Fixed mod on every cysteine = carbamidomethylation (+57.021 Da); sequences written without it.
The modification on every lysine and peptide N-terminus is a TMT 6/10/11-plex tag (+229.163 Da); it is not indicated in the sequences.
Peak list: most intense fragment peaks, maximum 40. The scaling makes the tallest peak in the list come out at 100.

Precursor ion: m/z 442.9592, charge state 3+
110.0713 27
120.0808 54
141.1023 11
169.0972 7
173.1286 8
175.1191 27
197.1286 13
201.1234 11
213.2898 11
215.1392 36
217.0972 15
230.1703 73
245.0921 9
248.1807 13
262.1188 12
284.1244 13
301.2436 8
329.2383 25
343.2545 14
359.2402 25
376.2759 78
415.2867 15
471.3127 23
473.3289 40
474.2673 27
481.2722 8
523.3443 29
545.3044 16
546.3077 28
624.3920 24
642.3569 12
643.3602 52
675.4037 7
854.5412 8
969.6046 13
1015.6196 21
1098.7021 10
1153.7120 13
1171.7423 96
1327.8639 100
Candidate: INQLRPK
Match confidence: good, 85%
Elemental formula: C54[13C]8H109N15[15N]2O14; Calculated monoisotopic mass: 1325.8549 Da; Error: +0.7 ppm; Bond coverage: 3 of 6; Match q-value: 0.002; Organism: Homo sapiens; Order not shown by the fragments: N2-R5
Assignments: 376.2759 = y1, 473.3289 = y2, 343.2545 = b1, 854.5412 = b5, 230.1703 = whole tag

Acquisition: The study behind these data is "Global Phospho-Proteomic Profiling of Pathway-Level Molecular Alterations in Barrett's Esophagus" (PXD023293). Sample species: Homo sapiens. Protein digestion was performed with trypsin. Analysis was carried out on Q Exactive HF-X. Peaks come from MaxQuant's processed lists, in which most multiply charged fragments are given as 1+.